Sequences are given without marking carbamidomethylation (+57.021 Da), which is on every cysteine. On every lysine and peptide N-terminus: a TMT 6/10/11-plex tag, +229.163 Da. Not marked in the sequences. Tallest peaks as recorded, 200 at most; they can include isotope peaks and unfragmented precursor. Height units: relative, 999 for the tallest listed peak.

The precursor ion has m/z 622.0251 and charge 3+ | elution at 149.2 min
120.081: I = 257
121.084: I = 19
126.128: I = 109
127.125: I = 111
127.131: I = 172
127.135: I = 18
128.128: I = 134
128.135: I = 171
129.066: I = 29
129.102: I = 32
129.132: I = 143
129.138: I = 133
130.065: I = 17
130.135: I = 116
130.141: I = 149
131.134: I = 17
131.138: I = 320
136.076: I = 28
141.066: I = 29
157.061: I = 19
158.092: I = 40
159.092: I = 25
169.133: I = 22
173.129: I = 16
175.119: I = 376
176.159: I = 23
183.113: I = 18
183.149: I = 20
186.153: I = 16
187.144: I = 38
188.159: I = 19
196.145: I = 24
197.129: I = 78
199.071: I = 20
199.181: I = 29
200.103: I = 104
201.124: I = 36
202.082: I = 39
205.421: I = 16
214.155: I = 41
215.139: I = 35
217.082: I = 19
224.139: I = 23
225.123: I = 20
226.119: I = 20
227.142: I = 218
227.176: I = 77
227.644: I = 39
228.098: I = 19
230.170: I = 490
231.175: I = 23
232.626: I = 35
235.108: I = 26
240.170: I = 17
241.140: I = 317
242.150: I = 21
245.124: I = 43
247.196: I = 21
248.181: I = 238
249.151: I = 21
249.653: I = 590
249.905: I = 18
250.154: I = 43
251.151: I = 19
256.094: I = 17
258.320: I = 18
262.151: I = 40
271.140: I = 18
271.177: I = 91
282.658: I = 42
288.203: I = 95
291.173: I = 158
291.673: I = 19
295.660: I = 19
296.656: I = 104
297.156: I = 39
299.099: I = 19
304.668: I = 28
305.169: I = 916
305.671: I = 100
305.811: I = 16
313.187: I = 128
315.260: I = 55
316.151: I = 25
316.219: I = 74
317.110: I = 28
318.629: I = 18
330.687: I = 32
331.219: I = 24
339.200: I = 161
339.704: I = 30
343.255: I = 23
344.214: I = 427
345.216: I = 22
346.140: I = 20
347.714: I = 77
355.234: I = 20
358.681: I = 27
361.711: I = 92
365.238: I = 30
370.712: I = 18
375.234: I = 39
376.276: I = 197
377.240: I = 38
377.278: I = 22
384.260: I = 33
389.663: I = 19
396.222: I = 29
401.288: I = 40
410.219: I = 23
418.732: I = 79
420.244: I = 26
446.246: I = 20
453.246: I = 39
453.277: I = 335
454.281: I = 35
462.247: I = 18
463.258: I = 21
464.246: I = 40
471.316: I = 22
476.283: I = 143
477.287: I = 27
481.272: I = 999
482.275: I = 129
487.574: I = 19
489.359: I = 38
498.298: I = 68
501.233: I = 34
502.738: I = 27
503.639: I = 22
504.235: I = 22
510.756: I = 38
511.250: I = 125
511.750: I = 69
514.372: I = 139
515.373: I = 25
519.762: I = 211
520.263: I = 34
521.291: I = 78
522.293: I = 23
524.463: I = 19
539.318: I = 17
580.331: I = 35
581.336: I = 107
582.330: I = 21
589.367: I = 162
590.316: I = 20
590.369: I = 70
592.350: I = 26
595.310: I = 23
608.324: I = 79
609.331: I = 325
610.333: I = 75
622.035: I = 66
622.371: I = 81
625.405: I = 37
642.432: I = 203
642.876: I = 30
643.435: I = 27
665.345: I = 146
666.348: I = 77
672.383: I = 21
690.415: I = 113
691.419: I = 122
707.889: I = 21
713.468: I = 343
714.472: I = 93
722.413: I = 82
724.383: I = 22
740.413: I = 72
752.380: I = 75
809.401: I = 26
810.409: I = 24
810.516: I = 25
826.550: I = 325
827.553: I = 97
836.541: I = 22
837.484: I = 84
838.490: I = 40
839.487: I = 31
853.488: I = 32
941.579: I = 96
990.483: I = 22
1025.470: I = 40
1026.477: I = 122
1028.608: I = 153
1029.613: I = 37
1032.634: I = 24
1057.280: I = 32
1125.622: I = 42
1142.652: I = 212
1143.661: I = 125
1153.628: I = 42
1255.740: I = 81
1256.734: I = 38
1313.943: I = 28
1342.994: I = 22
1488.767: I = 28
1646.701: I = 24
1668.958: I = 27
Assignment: NHQINSDLAQLLLR
How sure: very strong, 99%
Modifications: only the fixed ones
Formula: C78[13C]4H139N24[15N]O24
Matched intensity: 63%
Backbone bonds with an ion: 13 of 13
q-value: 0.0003
From protein: Gamma-tubulin complex component 4 (TUBGCP4, Q9UGJ1)
Protein positions: 635-648
Protein's organism: Homo sapiens
Observed mass: 1863.053 Da
Peaks accounted for: 175.119 y1; 288.203 y2; 401.288 y3; 514.372 y4; 642.432 y5; 713.468 y6; 826.550 y7; 941.579 y8; 1028.608 y9; 1142.652 y10; 1255.740 y11; 344.214 b1; 481.272 b2; 241.140 b2^2; 609.331 b3; 305.169 b3^2; 722.413 b4; 361.711 b4^2; 418.732 b5^2; 462.247 b6^2; 519.762 b7^2; 158.092 y1-NH3; 271.177 y2-NH3; 384.260 y3-NH3; 625.405 y5-NH3; 1125.622 y10-NH3; 463.258 b2-H2O; 464.246 b2-NH3; 232.626 b2-NH3^2; 296.656 b3-NH3^2; 410.219 b5-NH3^2; 453.246 b6-H2O^2; 510.756 b7-H2O^2; 511.250 b7-NH3^2; 316.219 a1; 453.277 a2; 581.336 a3; 199.181 internal-LL-CO; 200.103 internal-AQ; 202.082 internal-NS; 214.155 internal-QI-CO; 227.176 internal-LL; 242.150 internal-QI; 299.099 internal-NSD-H2O; 313.187 internal-LAQ; 316.151 internal-SDL; 317.110 internal-NSD; 355.234 internal-QLL; 230.170 intact tag; 126.128 reporter ion; 127.125 reporter ion; 127.131 reporter ion; 127.135 reporter ion; 128.128 reporter ion; 128.135 reporter ion; 129.132 reporter ion; 129.138 reporter ion; 130.135 reporter ion; 130.141 reporter ion; 131.134 reporter ion; 131.138 reporter ion; 231.175 intact tag M+1; 297.156 b3-NH3^2 M+1; 305.671 b3^2 M+1; 345.216 b1 M+1; 454.281 a2 M+1; 482.275 b2 M+1; 511.750 b7-NH3^2 M+1; 515.373 y4 M+1; 520.263 b7^2 M+1; 610.333 b3 M+1; 643.435 y5 M+1; 714.472 y6 M+1; 827.553 y7 M+1; 1029.613 y9 M+1; 1143.661 y10 M+1; 1256.734 y11 M+1

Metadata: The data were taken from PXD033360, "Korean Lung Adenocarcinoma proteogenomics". The specimen is from Homo sapiens. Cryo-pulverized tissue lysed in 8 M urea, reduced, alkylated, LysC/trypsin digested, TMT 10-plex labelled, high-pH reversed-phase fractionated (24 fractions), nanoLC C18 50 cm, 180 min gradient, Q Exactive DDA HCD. The sample: material: lung tissue; clinical group: never-smoker lung adenocarcinoma without EGFR or ALK alteration; extract: tryptic peptides, high-pH reversed-phase fraction, global proteome; fraction: 5. Proteolysis: trypsin. The spectra come from Q Exactive, and fragmentation was by HCD.